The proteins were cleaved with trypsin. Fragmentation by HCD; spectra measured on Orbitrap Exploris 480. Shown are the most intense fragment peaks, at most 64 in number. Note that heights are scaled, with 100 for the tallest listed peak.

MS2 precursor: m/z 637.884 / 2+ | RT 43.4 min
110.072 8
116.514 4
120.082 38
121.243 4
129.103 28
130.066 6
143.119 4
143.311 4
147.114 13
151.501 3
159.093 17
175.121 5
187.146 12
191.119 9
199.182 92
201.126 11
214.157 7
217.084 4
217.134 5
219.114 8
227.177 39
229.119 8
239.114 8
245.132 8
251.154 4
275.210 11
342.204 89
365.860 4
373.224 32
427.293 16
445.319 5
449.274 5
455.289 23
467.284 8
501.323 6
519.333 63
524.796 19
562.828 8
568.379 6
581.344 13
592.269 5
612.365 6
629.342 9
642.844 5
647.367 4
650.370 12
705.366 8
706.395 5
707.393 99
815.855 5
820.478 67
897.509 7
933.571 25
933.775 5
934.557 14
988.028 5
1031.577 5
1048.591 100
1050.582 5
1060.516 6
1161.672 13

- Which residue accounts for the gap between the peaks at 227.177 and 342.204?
  Subtraction gives 115.027, which matches the residue mass of aspartate (D) (115.027).

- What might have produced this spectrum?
  LLDLLGMPFKK (99%)

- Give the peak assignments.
  120.082 imm F
129.103 y1-18
147.114 y1
199.182 a2
201.126 int. LD-28
217.134 int. PF-28
227.177 b2
229.119 int. LD
245.132 int. PF
275.210 y2
342.204 b3
373.224 int. PFK
427.293 a4
455.289 b4
467.284 y8^2
501.323 y4-18
519.333 y4
524.796 y9^2
568.379 b5
581.344 y10^2
650.370 y5
707.393 y6
820.478 y7
933.571 y8
1031.577 y9-17
1048.591 y9
1161.672 y10

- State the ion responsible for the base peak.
  The peak at m/z 1048.591 is y9: the last 9 residues (DLLGMPFKK), charge 1+.

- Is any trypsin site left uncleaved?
  1, after K10.

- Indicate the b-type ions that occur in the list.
  b2, b3, b4 and b5.

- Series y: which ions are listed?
  y1, y2, y4, y5, y6, y7, y8, y9 and y10.